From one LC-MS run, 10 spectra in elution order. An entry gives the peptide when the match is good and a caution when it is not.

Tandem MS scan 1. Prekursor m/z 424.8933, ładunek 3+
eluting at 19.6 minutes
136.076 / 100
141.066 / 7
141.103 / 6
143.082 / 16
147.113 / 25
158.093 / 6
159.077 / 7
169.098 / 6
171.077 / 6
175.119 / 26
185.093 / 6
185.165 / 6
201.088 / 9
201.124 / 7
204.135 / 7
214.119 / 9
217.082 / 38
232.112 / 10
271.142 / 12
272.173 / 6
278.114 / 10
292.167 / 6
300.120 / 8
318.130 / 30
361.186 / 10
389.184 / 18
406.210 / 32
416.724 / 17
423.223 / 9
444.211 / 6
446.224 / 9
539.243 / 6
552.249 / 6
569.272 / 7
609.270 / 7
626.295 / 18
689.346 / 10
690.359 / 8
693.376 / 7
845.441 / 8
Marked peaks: {"y1 +K": 147.113, "y8": 845.441, "y8^2": 423.223, "b2 +AA": 143.082, "b3 +A": 214.119}
Top hit: AAAAAAPEDTGAKK at M+1, 45%

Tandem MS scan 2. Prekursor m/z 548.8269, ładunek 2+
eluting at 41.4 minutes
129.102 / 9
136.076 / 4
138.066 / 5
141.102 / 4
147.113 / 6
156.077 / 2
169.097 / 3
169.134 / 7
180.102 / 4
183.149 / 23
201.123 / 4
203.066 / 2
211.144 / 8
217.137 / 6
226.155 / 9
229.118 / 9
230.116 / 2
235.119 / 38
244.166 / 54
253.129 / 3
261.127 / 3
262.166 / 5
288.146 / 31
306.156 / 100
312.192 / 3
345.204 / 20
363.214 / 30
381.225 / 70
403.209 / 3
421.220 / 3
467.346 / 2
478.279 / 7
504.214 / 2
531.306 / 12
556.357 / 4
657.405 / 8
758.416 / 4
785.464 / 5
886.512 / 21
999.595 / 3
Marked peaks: {"y1 +K": 147.113, "y5": 556.357, "y6 +T": 657.405, "y7 +Q": 785.464, "y8 +T": 886.512, "y9 +I": 999.595, "b2 +PI": 211.144, "b3 +T": 312.192, "y1-H2O": 129.102, "a2": 183.149}
Top hit: PITQTGPVRK, 95%
Modifications: none; Precursor mass error: -0.7 ppm; Termini: one end was not made by the enzyme

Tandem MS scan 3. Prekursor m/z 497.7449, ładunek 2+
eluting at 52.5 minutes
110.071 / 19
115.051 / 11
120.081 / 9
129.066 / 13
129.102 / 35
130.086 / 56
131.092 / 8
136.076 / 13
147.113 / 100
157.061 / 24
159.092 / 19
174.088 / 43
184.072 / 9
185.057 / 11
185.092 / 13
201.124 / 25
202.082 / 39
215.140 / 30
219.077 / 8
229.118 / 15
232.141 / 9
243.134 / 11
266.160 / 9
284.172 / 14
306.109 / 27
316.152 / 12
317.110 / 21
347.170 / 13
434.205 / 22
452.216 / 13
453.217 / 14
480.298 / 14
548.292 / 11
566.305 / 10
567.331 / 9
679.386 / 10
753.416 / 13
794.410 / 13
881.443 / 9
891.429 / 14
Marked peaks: {"y1 +K": 147.113, "y3 +SW(diox)": 452.216, "b2 +NS": 202.082, "b3 +D": 317.110, "y1-H2O": 129.102, "y1-NH3": 130.086, "y2-H2O": 347.170, "y3-H2O": 434.205, "b2-H2O": 184.072, "b2-NH3": 185.057, "a2": 174.088, "internal IS": 201.124, "internal DL": 229.118, "internal SW(diox)": 306.109, "internal SDL": 316.152, "imm. W": 159.092}
Top hit: NSDLISW(diox)K, 90%
Modifications: dioxidation on W7; Precursor mass error: -1.5 ppm

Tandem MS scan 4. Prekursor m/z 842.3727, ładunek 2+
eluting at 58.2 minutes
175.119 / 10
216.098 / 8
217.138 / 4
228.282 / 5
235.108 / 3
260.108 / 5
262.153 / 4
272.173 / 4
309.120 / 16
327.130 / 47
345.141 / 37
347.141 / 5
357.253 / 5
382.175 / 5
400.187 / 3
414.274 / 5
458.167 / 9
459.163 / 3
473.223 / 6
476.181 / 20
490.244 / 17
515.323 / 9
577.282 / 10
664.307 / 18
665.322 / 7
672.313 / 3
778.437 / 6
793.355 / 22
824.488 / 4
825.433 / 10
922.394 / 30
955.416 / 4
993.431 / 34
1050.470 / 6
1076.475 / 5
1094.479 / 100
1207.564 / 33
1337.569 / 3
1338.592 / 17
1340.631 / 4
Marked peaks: {"y1 +R": 175.119, "y2 +S": 262.153, "y4 +PM": 490.244, "y5 +S": 577.282, "y6 +S": 664.307, "y7 +E": 793.355, "y8 +E": 922.394, "y9 +A": 993.431, "y10 +T": 1094.479, "y11 +I": 1207.564, "y12 +M": 1338.592, "b3 +ESQ": 345.141, "b4 +M": 476.181, "y4-NH3": 473.223, "y10-H2O": 1076.475, "b3-H2O": 327.130, "b4-H2O": 458.167, "internal SQ": 216.098, "internal QM": 260.108, "internal SQM": 347.141}
Top hit: ESQMITAEESSPMSR at M+1, 99%
Modifications: none

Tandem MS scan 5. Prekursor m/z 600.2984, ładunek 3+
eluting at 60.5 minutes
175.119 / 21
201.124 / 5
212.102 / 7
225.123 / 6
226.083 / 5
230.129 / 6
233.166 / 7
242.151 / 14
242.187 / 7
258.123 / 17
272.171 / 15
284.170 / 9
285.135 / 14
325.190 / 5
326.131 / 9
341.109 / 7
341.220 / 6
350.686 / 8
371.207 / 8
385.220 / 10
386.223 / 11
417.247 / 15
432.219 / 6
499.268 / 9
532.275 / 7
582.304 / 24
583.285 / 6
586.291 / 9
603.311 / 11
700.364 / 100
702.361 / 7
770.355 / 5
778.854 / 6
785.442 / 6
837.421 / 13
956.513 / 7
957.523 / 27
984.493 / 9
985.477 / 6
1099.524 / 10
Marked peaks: {"y1 +R": 175.119, "y3 +LE": 417.247, "y4 +D": 532.275, "y5 +A": 603.311, "y6 +P": 700.364, "y6^2": 350.686, "y7 +H": 837.421, "y8 +F": 984.493, "y9 +D": 1099.524, "y13^2": 778.854, "b2 +LK": 242.187, "internal FH": 285.135}
Top hit: LKENDVDFHPADLER at M+1, 99%
Modifications: none

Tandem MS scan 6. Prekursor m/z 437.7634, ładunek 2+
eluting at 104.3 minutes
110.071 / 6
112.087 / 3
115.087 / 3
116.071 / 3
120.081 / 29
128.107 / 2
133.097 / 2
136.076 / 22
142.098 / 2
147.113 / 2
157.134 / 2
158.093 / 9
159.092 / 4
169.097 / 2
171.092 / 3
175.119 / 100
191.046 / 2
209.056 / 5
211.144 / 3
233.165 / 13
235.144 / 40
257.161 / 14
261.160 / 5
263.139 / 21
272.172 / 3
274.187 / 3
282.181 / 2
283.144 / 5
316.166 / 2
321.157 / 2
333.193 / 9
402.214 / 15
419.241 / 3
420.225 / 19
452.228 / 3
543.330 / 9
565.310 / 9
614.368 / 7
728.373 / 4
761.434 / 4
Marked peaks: {"y1 +K": 147.113, "y2 +W": 333.193, "y4 +PL": 543.330, "y4^2": 272.172, "y5 +A": 614.368, "y6 +F": 761.434, "b2 +LF": 261.160, "y2-NH3": 316.166, "a2": 233.165, "internal APL": 282.181, "imm. F": 120.081, "imm. W": 159.092}
Top hit: LFAPLWK, 75%

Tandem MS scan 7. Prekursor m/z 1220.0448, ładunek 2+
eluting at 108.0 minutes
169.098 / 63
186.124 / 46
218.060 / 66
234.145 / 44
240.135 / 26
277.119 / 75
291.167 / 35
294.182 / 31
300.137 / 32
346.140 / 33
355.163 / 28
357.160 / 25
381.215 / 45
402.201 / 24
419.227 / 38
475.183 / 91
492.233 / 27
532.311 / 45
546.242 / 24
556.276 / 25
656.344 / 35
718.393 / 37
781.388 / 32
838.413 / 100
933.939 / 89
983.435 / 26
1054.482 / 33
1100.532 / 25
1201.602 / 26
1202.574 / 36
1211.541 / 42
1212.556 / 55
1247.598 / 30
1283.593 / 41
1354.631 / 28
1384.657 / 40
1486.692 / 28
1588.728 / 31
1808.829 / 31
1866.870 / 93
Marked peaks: {"y2 +FK": 294.182, "y4 +FD": 556.276, "y7 +PGA": 781.388, "y8 +G": 838.413, "y10 +TD": 1054.482, "y12 +GT": 1212.556, "y13 +A": 1283.593, "y14 +A": 1354.631, "y16 +SF": 1588.728, "y18 +GY": 1808.829, "b2 +GC(cam)": 218.060, "internal PAM": 300.137, "internal PAMG": 357.160}
Top hit: GC(cam)LPAMGYSFAAGTTDGPGAFDFK at M+1, 90%
Modifications: carbamidomethylation on C2

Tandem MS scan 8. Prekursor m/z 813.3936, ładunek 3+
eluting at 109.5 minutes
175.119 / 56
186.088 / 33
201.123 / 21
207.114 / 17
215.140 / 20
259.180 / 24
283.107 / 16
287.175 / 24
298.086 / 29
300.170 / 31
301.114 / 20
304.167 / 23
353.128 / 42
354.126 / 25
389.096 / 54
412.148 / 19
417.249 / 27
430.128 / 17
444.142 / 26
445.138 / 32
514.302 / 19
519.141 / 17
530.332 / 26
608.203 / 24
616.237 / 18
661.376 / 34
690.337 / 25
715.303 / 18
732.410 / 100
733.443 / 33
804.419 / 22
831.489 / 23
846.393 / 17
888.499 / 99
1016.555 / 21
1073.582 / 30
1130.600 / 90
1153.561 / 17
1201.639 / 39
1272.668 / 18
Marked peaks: {"y1 +R": 175.119, "y2 +E": 304.167, "y3 +L": 417.249, "y4 +L": 530.332, "y5 +M": 661.376, "y6 +A": 732.410, "y7 +V": 831.489, "y8 +G": 888.499, "y9 +Q": 1016.555, "y10 +G": 1073.582, "y11 +G": 1130.600, "y12 +A": 1201.639, "y13 +A": 1272.668, "b8": 846.393, "b4-H2O": 412.148, "b6-H2O": 616.237, "b7-H2O": 715.303, "internal GQ": 186.088, "internal IS": 201.123, "internal DGQ": 301.114}
Top hit: EDGQFGVISAC(cam)AAGGQGVAMLLER at M+2, 99%
Modifications: carbamidomethylation on C11

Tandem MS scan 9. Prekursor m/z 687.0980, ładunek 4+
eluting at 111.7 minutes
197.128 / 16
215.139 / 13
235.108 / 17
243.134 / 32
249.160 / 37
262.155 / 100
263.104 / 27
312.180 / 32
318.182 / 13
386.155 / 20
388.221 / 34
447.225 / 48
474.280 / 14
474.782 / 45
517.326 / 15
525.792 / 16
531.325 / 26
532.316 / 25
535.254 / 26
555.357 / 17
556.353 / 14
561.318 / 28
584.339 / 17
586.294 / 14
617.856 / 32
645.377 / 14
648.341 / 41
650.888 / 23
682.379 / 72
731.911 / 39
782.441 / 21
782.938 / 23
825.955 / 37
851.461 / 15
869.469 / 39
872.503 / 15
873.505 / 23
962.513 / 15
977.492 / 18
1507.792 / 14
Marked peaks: {"y2 +HR": 312.180, "y9^2": 525.792, "y10^2 +A": 561.318, "y11^2 +L": 617.856, "y12^2 +E": 682.379, "y13^2 +V": 731.911, "y14^2 +T": 782.441, "y15^2 +S": 825.955, "y16^2 +S": 869.469, "y17^2 +W": 962.513, "b2 +FD": 263.104, "a2": 235.108, "y14^2 iso1": 782.938}
Top hit: FDLESTGAWSSTVELALAATRPEHR at M+1, 90%
Modifications: none

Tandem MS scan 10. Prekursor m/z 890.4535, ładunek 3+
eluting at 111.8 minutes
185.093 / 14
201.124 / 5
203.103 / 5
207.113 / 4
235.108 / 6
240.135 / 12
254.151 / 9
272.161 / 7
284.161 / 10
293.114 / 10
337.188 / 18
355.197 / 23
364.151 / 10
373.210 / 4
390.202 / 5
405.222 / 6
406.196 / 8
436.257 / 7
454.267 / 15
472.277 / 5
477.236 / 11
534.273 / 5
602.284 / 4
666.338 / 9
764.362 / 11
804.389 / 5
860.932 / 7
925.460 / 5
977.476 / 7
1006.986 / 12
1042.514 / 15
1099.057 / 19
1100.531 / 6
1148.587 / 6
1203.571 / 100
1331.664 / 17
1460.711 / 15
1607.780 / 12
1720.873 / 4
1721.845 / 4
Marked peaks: {"y4": 534.273, "y6 +TE": 764.362, "y8 +NV": 977.476, "y10 +PE": 1203.571, "y10^2": 602.284, "y11 +K": 1331.664, "y11^2": 666.338, "y12 +E": 1460.711, "y13 +F": 1607.780, "y13^2": 804.389, "y14 +L": 1720.873, "y14^2": 860.932, "y15^2 +E": 925.460, "y16^2 +Y": 1006.986, "y17^2 +A": 1042.514, "y18^2 +L": 1099.057, "y19^2 +V": 1148.587, "b3 +GIT": 272.161, "b4 +T": 373.210, "b5 +V": 472.277, "b3-H2O": 254.151, "b4-H2O": 355.197, "b5-H2O": 454.267, "internal TT-H2O": 185.093, "internal TV": 201.124, "internal TT": 203.103, "internal AY-CO": 207.113, "internal AY": 235.108, "internal YE": 293.114, "internal AYE": 364.151, "internal ELF": 390.202, "internal YEL": 406.196, "internal LAYE": 477.236}
Top hit: GITTVLAYELFEKPENVTEEMVR at M+1, 99%
Modifications: none

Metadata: Taxonomy: Bombyx mori. Experimental condition: material: whole animal; time: egg, freshly laid (white); stage: egg. Digest: trypsin. The instrument in this experiment was Orbitrap Exploris 480; ions were fragmented by HCD.